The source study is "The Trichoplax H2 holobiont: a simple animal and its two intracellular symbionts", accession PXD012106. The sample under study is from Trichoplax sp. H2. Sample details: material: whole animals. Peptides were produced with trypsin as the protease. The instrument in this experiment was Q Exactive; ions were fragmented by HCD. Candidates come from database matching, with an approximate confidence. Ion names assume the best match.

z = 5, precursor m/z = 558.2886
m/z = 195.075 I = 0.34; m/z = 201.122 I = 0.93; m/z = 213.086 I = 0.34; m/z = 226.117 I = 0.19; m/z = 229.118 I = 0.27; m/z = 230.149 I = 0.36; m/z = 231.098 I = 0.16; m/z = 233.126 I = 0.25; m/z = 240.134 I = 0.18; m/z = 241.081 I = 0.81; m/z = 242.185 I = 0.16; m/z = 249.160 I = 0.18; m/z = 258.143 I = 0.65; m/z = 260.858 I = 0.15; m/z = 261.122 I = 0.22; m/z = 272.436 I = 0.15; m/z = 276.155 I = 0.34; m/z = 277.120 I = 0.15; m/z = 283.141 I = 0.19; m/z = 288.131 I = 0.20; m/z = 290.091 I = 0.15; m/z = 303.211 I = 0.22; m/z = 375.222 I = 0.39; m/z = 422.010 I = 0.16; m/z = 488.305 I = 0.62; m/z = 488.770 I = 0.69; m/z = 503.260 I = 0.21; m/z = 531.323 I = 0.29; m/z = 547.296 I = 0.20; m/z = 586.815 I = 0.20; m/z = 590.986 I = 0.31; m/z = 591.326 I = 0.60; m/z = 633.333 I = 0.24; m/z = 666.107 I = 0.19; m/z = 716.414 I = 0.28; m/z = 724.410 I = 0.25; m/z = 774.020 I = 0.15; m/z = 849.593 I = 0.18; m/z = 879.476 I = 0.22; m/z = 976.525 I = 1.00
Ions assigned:
mz,ion
276.155,y2 +EK
375.222,y3 +V
488.305,y4 +L
716.414,y6 +LD
879.476,y7 +Y
976.525,y8 +P
488.770,y8(2+)
590.986,y14(3+)
258.143,y2-H2O
241.081,b2-H2O
231.098,a2
201.122,int VE-CO
229.118,int VE
230.149,int TK
233.126,int PY-CO
242.185,int LK
261.122,int PY
288.131,int WT
Assignment: EEWTKVEDDKFYLKPYLDLVEK, very likely, 90%
Molecular formula: C131H195N27O40 | Calculated monoisotopic mass: 2786.4055 Da | Share of listed intensity explained: 61% | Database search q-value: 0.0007